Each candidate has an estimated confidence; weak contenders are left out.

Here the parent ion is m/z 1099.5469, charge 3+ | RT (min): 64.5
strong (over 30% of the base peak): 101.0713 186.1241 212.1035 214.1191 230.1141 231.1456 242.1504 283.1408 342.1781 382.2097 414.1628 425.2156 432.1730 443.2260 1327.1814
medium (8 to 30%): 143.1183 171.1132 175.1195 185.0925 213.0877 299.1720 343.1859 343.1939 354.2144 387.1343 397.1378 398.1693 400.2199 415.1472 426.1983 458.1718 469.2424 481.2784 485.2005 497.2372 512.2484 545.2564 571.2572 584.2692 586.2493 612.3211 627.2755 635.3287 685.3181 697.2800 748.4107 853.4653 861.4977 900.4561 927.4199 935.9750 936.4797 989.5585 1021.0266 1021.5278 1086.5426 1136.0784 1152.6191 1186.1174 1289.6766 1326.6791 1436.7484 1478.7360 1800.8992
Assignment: [Carbamyl]-GIQTSDPNAVVMGLAPEHFHYQILNQAFR
Estimated confidence: near certain, 99%
Also possible: none found
PTMs: carbamylation on the N-terminus
Protein match: Haloacid dehalogenase-like hydrolase domain-containing protein 2 (HDHD2, Q9H0R4)
Position in protein: 104-132
Protein's organism: Homo sapiens
Order not shown by the fragments: G1-I2, S5-D6, P7-A9, G13-L14, P16-H18, N25-F28
Ion assignments: 175.12 is y1 +R, 635.33 is y5, 748.41 is y6 +L, 861.50 is y7 +I, 989.56 is y8 +Q, 1152.62 is y9 +Y, 1289.68 is y10 +H, 1436.75 is y11 +F, 900.46 is y14++ +PEH, 935.98 is y15++ +A, 1021.03 is y17++ +GL, 1086.54 is y18++ +M, 1136.08 is y19++ +V, 1326.68 is y23++, 214.12 is b2 +[Carbamyl]-GI, 342.18 is b3 +Q, 443.23 is b4 +T, 927.42 is b9, 425.22 is b4-H2O, 426.20 is b4-NH3, 512.25 is b5-H2O, 627.28 is b6-H2O, 186.12 is a2, 143.12 is int. AV-CO, 171.11 is int. AV, 185.09 is int. DP-CO, 212.10 is int. PN, 213.09 is int. DP, 230.11 is int. QT, 242.15 is int. IQ, 283.14 is int. PNA, 382.21 is int. PNAV, 398.17 is int. DPNA, 414.16 is int. SDPN, 432.17 is int. QTSD, 481.28 is int. PNAVV, 612.32 is int. PNAVVM, 101.07 is immonium Q, 936.48 is y15++ isotope, 1021.53 is y17++ isotope, 1327.18 is y23++ isotope

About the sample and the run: This sample is of Homo sapiens origin. Enzymatic digestion was performed using trypsin. Fragmentation | HCD.